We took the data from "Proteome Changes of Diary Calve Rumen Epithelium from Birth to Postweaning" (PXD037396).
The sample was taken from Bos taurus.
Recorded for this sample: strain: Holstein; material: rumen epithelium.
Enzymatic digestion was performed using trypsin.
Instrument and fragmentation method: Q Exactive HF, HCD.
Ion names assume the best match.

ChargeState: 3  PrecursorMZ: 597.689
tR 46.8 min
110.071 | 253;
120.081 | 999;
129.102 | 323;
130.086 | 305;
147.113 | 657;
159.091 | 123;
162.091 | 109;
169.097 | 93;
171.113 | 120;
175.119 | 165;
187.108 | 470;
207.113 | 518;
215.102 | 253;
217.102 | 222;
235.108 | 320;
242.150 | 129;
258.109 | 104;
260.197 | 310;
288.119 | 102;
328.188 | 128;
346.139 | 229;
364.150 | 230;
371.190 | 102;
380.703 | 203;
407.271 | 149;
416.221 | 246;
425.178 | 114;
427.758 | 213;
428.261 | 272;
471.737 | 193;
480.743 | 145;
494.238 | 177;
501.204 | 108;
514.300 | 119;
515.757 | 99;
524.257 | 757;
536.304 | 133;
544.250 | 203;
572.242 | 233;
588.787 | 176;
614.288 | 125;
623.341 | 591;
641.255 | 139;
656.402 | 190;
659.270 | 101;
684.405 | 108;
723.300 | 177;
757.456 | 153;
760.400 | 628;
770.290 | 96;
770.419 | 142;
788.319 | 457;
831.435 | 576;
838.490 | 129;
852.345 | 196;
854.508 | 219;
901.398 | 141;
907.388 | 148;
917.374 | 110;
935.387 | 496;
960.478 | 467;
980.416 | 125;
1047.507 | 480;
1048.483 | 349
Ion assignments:
* 147.113 = y1
* 656.402 = y7
* 757.456 = y8
* 854.508 = y9
* 427.758 = y9++
* 684.405 = b7
* 838.490 = b9
* 129.102 = y1-H2O
* 130.086 = y1-NH3
* 120.081 = immonium F
Leading candidate: FPGIGVLPGVPTGAGVKPK, probability 90%
Chemical formula: C85H139N21O21; Explained intensity: 20%; Cleavages seen: 6 of 18; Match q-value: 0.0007; Source protein: Elastin (ELN, P04985); Protein positions: 171-189; Organism: Bos taurus